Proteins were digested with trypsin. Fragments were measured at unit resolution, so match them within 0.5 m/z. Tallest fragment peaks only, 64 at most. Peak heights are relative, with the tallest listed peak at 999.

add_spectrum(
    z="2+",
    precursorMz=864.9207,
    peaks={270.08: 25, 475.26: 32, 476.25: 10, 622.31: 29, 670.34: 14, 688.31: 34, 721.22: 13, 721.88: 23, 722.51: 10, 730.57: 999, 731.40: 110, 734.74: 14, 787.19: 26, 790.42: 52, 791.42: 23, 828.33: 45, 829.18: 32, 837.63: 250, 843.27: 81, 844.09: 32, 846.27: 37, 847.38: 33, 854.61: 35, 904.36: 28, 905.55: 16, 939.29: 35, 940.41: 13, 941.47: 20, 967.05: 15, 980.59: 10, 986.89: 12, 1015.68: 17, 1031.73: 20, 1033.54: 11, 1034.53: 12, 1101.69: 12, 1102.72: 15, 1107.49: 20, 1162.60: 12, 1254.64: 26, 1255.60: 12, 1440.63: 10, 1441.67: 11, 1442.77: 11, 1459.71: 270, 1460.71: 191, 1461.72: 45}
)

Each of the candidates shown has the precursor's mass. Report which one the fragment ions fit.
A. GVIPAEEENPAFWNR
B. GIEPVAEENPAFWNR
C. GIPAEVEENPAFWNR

A.

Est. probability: 0.99
Peak assignments:
b3 270.08
y3 475.26
y3 isotope 476.25
y4 622.31
y12++ 730.57
y6 790.42
y6 isotope 791.42
y7 904.36
y7 isotope 905.55
b12 1254.64
b12 isotope 1255.60
y12-H2O 1441.67
y12-H2O isotope 1442.77
y12 1459.71
y12 isotope 1460.71